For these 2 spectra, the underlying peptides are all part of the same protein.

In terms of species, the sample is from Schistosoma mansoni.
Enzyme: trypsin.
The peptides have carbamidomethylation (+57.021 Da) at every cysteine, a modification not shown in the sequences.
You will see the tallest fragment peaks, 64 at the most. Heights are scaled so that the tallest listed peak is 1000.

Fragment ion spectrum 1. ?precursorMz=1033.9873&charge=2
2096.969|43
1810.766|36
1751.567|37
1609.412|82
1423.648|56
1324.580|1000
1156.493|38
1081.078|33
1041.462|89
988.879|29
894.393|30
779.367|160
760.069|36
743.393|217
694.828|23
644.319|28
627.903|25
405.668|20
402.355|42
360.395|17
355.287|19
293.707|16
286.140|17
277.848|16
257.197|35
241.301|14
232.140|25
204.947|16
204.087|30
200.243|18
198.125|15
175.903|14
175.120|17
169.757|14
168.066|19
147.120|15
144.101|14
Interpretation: KKEEEVPADFDFSSPEGR (prob. 99%)
Explained peaks:
y1 +R	175.120
y2 +G	232.140
y7	779.367
y8 +D	894.393
y9 +F	1041.462
y10 +D	1156.493
y12 +PA	1324.580
y13 +V	1423.648
y16 +EEE	1810.766
b2 +KK	257.197
b5 +EEE	644.319
b6 +V	743.393

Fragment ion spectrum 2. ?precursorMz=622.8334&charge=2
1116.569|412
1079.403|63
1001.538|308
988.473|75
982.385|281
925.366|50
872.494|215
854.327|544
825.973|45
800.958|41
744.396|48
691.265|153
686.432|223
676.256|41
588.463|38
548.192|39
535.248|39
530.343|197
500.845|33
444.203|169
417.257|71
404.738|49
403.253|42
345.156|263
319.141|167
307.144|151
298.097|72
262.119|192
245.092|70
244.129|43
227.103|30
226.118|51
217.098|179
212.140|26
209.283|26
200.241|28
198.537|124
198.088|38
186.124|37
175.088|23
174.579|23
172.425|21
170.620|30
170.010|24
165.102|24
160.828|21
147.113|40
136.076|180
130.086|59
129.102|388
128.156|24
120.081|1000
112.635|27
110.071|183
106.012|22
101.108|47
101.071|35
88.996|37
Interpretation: KDEGEGVLGGRK (prob. 99%)
Explained peaks:
y1 +K	147.113
y4 +GGR	417.257
y5 +L	530.343
y7 +GV	686.432
y9 +GE	872.494
y10 +E	1001.538
y11 +D	1116.569
b2 +KD	244.129
y1-18	129.102
y1-17	130.086
b2-18	226.118
b2-17	227.103
a1	101.108

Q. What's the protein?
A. Complexin, putative (A0A3Q0KFR3).

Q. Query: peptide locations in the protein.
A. KDEGEGVLGGRK (25-36), KKEEEVPADFDFSSPEGR (79-96).

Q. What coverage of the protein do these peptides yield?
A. 20% (30 of 153 residues).